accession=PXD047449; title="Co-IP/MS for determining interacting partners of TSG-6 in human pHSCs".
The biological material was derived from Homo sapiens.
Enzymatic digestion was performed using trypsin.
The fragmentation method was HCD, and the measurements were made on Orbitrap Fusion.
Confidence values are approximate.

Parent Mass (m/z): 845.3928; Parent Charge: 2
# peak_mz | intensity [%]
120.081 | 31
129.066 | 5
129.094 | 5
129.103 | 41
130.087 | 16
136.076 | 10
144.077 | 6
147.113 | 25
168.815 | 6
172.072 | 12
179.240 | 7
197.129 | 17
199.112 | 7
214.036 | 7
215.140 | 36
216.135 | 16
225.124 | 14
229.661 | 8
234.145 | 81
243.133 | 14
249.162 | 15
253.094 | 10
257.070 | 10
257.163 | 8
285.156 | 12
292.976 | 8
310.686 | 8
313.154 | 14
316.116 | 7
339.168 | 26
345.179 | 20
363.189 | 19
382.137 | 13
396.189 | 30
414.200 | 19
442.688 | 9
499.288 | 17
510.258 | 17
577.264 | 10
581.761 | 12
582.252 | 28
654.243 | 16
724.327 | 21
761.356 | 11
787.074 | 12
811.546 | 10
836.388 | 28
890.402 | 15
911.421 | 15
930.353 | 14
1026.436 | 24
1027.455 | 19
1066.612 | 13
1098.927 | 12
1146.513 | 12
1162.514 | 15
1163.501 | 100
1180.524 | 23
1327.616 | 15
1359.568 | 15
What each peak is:
120.081	imm(F)
129.103	y1-H2O
130.087	y1-NH3
144.077	internal-NG-CO
147.113	y1
172.072	internal-NG
215.140	a2
216.135	y2-H2O
225.124	b2-H2O
234.145	y2
243.133	b2
253.094	internal-HD
285.156	internal-ING
339.168	b3-H2O
345.179	y3-H2O
363.189	y3
382.137	internal-HDE
396.189	b4-H2O
414.200	b4
510.258	y4
581.761	b11-H2O^2
582.252	y10^2
724.327	y13^2
761.356	b7-H2O
836.388	parent-H2O^2
890.402	b8-H2O
911.421	y8
1026.436	y9
1162.514	b11-H2O
1163.501	y10
1180.524	b11
Possible identities:
- EINGIHDESNAFESK - near certain, 99%
Elemental formula: C71H108N20O28
Calculated mass: 1688.7642 Da
Error: +4.1 ppm
From protein: LIM domain only protein 7 (LMO7, Q8WWI1)
Residues: 1169-1183
Order not shown by the fragments: E1-I2, N3-G4, E8-A11